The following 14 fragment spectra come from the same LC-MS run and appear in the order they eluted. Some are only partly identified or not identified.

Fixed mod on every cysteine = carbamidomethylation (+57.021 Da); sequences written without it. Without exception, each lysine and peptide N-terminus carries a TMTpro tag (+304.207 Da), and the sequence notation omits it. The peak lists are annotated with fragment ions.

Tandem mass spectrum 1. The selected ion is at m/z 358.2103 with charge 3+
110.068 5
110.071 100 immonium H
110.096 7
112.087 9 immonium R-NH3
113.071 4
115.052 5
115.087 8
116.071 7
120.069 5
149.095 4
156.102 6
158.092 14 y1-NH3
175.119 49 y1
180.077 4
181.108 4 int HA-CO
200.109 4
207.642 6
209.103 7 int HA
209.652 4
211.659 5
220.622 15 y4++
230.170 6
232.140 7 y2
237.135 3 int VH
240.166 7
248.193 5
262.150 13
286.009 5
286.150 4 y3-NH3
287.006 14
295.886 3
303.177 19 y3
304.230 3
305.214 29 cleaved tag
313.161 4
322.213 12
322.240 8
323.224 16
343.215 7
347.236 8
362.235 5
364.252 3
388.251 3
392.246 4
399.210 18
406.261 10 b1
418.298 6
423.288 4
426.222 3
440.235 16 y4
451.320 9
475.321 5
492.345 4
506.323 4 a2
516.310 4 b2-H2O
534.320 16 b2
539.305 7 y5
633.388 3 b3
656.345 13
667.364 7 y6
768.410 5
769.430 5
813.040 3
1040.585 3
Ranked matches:
  TQVHAGR	high, 99%
Molecular formula: C39[13C]7H78N14[15N]2O13
Calculated monoisotopic mass: 1071.6110 Da
Error: -1.8 ppm
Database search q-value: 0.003
Species: Homo sapiens

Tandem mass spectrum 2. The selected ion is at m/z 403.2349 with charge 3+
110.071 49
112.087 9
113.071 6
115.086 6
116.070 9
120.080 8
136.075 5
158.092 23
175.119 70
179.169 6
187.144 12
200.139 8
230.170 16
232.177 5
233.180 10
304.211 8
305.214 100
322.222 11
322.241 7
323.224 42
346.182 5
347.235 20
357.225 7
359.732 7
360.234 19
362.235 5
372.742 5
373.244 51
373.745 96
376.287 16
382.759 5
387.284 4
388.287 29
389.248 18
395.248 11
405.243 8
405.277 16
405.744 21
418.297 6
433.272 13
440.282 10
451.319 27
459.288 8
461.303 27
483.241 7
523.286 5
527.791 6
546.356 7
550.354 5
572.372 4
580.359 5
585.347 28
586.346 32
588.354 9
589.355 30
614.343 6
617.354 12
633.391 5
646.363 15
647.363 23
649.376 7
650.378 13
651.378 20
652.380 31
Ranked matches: not identified

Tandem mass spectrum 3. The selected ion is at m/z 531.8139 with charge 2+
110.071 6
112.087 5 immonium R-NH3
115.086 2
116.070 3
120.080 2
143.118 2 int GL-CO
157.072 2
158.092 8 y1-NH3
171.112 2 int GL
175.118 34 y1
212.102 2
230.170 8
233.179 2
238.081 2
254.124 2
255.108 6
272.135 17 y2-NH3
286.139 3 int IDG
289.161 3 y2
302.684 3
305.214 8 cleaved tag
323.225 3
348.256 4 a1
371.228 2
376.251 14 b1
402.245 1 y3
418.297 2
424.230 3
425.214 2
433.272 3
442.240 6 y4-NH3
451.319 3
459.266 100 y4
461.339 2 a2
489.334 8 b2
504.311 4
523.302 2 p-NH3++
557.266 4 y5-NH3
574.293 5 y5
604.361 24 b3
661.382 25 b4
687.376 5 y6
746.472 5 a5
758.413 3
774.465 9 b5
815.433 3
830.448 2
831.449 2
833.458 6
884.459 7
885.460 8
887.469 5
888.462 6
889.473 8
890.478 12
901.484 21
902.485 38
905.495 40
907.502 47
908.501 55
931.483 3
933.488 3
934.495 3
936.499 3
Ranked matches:
  AIDGLNR	high, 99%
Molecular formula: C39[13C]7H80N12[15N]2O14
Calculated monoisotopic mass: 1061.6154 Da
Error: -2.0 ppm
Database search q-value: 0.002

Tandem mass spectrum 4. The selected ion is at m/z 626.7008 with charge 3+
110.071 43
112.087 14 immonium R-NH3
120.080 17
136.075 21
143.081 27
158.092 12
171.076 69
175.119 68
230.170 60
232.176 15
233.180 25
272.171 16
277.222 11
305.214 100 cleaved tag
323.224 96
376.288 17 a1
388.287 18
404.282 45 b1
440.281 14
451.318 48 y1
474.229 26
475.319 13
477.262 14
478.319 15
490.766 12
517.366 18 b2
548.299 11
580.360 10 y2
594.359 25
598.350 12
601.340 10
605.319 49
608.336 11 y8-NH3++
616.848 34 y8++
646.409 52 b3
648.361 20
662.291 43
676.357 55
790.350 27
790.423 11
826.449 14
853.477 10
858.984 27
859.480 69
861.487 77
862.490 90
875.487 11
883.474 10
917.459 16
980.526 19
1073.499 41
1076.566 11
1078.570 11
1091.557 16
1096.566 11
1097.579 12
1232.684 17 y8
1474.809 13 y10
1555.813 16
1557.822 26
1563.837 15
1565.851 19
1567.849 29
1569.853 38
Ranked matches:
  VIEPVGNREEK	fairly high, 90%
Molecular formula: C70[13C]14H142N18[15N]4O25
Calculated monoisotopic mass: 1877.0868 Da
Error: -3.3 ppm
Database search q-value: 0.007
Species: Homo sapiens

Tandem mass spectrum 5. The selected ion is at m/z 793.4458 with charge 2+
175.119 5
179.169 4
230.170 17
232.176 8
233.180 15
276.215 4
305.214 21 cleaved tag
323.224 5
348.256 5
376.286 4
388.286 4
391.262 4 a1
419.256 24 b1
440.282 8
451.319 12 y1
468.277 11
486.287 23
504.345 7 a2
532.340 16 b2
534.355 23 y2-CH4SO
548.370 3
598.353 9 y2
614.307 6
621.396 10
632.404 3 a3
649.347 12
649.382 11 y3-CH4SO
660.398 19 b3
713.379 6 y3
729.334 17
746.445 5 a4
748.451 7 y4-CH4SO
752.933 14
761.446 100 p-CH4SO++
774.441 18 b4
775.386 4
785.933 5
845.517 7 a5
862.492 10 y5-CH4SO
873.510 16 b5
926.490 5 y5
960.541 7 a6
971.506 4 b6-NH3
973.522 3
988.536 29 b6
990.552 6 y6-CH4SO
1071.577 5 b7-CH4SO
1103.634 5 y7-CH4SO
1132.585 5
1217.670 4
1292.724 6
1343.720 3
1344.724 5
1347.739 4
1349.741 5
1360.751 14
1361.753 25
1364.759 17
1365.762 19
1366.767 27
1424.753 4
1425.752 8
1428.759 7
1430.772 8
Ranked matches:
  NLQNVDM[Oxidation]K	high, 99%
Molecular formula: C55[13C]14H118N14[15N]4O21S
Calculated monoisotopic mass: 1584.8791 Da
Error: -1.3 ppm
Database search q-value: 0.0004
Species: Homo sapiens

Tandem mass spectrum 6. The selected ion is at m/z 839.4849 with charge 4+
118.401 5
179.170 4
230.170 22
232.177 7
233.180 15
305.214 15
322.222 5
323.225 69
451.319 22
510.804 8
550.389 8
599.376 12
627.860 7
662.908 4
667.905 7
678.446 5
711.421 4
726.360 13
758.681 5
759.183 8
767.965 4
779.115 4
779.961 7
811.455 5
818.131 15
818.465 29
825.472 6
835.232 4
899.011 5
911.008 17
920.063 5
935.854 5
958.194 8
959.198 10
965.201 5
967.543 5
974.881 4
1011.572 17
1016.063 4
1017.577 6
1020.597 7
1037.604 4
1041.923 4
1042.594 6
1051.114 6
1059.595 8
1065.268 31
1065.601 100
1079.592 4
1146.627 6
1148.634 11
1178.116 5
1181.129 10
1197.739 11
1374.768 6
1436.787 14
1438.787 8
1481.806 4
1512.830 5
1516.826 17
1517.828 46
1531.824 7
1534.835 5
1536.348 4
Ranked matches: no confident match

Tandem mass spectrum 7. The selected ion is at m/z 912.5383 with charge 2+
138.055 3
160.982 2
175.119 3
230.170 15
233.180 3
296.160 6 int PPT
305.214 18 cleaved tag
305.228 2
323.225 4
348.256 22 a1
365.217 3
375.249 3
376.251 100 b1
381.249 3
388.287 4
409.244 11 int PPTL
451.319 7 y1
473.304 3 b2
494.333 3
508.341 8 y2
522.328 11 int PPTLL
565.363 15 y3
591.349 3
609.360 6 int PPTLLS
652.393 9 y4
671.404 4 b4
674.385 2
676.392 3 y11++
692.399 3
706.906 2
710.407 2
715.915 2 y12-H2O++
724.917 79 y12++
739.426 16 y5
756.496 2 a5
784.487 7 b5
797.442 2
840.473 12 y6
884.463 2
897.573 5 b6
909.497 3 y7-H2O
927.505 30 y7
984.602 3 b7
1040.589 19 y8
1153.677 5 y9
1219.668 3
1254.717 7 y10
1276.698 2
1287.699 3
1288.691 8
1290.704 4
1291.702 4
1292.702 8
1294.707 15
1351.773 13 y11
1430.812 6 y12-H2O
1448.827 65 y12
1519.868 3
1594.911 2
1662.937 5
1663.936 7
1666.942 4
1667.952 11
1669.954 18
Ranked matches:
  APPTLLSTSSGGK	high, 99%
Molecular formula: C68[13C]14H140N16[15N]4O25
Calculated monoisotopic mass: 1823.0650 Da
Error: -1.6 ppm
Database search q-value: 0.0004
Species: Homo sapiens

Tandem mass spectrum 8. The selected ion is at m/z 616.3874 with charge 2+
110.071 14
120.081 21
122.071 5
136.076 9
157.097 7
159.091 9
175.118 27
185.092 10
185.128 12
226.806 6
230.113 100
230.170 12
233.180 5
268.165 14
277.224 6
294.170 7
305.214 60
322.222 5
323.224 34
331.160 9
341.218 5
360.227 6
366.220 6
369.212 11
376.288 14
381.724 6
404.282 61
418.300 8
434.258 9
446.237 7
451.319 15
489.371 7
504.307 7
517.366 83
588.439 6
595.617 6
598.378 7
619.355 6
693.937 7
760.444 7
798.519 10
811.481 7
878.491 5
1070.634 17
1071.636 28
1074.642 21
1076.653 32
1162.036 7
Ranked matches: no reliable match

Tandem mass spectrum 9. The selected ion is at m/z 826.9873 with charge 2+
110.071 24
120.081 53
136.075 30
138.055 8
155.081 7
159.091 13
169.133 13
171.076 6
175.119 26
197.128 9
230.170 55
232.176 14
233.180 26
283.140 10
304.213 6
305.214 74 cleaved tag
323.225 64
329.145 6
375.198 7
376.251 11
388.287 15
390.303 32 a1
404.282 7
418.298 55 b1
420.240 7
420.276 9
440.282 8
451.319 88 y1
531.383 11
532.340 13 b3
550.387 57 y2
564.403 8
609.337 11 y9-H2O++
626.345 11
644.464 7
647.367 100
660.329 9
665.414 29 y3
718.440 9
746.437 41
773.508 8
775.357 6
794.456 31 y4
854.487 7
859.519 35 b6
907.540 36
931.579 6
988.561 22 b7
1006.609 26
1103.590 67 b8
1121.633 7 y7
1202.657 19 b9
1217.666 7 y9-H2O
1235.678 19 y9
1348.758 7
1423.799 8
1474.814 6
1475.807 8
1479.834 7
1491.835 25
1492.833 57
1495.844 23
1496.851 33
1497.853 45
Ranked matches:
  LGGLDVEDVK	low, 40%
  GLGDLVEDVK	very low, 20%
  something unlisted	low, 40%

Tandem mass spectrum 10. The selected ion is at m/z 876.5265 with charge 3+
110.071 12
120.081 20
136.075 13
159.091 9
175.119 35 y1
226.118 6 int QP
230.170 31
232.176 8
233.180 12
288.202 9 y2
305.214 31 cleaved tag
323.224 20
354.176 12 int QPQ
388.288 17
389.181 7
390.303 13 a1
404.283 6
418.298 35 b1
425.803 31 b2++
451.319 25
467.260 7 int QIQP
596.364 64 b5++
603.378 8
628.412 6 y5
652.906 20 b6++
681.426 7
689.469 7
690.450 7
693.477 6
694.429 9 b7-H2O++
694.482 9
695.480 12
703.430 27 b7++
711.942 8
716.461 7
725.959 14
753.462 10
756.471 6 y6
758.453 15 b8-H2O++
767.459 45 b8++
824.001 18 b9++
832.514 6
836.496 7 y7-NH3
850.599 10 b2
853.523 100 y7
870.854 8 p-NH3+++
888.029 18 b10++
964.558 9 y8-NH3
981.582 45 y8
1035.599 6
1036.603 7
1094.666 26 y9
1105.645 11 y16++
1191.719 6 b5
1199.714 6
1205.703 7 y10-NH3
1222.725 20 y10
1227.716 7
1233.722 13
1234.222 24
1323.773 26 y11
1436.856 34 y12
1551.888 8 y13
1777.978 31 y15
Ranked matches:
  LKPEDITQIQPQQLVLR	high, 99%
Molecular formula: C106[13C]14H205N27[15N]4O33
Calculated monoisotopic mass: 2626.5667 Da
Error: -3.4 ppm
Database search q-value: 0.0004
Species: Homo sapiens

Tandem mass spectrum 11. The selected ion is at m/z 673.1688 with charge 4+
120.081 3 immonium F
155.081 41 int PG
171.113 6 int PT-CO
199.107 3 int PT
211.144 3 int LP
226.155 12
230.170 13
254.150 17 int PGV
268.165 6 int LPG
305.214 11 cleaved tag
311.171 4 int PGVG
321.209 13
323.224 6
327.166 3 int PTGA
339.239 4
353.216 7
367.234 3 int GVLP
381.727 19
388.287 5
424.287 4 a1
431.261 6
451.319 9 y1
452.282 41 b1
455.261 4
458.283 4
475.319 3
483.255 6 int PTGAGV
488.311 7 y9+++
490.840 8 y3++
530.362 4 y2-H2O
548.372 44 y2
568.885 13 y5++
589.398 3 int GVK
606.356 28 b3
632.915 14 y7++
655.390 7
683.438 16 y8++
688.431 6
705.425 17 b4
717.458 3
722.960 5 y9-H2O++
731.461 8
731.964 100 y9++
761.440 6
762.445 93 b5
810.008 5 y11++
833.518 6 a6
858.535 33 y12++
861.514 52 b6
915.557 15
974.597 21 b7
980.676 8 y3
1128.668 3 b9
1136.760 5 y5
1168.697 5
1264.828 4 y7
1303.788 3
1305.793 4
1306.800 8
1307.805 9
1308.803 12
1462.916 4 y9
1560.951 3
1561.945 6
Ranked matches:
  FPGVGVLPGVPTGAGVKPK	high, 99%
Molecular formula: C108[13C]21H212N24[15N]6O30
Calculated monoisotopic mass: 2688.6512 Da
Error: -1.9 ppm
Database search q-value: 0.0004
Species: Homo sapiens

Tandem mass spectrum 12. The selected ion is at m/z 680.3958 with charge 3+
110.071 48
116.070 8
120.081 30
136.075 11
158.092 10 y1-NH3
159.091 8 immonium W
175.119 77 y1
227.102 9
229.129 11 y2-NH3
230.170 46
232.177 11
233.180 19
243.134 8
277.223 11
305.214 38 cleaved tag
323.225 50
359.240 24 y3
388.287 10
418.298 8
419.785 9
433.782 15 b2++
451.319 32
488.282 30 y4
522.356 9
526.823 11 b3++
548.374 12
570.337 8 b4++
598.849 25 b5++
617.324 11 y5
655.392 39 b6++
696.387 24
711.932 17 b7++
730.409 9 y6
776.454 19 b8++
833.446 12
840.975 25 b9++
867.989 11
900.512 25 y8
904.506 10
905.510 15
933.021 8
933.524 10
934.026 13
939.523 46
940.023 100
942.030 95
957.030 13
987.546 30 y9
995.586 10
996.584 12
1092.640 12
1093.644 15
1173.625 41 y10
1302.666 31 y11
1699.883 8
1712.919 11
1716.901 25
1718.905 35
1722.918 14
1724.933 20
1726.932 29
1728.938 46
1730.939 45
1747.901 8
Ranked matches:
  KEWSGLLEELAR	high, 99%
Molecular formula: C80[13C]14H153N19[15N]4O26
Calculated monoisotopic mass: 2038.1708 Da
Error: -2.6 ppm
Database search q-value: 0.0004
Species: Homo sapiens

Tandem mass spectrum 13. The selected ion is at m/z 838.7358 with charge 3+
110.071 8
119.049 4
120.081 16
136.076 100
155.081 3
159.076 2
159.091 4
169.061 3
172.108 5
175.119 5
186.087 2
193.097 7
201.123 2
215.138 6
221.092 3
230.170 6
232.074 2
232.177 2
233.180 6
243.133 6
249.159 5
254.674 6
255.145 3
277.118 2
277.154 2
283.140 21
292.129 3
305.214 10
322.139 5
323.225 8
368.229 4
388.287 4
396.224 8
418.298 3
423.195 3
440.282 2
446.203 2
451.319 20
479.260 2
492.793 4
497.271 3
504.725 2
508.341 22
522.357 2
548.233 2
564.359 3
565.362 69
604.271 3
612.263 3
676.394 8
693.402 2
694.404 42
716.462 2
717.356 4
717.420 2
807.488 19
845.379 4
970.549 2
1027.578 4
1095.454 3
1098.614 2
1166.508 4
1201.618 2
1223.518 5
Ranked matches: unknown

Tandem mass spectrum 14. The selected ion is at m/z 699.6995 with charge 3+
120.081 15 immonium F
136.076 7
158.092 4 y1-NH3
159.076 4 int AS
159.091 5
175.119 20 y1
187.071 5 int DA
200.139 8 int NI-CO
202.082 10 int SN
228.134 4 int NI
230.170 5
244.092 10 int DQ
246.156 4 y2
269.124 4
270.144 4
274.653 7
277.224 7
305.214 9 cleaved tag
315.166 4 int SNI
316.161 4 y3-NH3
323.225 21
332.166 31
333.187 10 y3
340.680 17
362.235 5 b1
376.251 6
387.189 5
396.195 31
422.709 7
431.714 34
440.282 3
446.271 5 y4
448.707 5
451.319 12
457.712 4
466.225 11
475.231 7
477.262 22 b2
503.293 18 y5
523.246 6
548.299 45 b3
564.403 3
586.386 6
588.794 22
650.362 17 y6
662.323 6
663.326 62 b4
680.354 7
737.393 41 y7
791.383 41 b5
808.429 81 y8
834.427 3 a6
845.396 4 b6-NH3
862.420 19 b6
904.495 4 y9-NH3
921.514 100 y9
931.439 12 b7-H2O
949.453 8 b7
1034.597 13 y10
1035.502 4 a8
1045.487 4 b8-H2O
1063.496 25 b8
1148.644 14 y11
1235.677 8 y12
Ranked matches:
  GDADQASNILASFGLSAR	high, 99%
Molecular formula: C83[13C]7H146N24[15N]2O31
Calculated monoisotopic mass: 2096.0823 Da
Error: -2.7 ppm
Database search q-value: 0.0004
Species: Homo sapiens

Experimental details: The origin of the sample is Homo sapiens. Digestion protease: trypsin. Fragmentation by HCD; spectra measured on Orbitrap Exploris 480.